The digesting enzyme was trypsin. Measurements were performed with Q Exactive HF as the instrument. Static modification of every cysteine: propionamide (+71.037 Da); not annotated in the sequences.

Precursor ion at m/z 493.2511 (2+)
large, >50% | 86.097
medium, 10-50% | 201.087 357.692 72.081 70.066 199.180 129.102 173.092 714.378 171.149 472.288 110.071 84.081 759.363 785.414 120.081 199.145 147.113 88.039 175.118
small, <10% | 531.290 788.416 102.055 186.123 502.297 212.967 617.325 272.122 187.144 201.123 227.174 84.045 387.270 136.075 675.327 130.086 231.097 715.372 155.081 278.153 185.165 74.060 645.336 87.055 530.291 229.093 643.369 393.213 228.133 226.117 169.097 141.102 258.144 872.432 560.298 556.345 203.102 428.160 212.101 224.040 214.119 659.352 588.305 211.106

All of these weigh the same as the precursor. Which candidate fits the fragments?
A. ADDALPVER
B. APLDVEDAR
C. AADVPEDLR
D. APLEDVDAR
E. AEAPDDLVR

AEAPDDLVR, labeled E. Ion matches (b and y): 1 for A, 2 for B, 1 for C, 2 for D and 10 for E.

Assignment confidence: very strong, 99%
Labelled peaks: 175.118 [y1+] | 387.270 [y3+] | 502.297 [y4+] | 617.325 [y5+] | 714.378 [y6+] | 357.692 [y6++] | 785.414 [y7+] | 393.213 [y7++] | 201.087 [b2+] | 272.122 [b3+] | 173.092 [a2+] | 141.102 [AP-CO internal] | 169.097 [AP internal] | 70.066 [Imm-P] | 72.081 [Imm-V] | 84.045 [Imm-E-H2O] | 86.097 [Imm-L/I] | 88.039 [Imm-D] | 102.055 [Imm-E]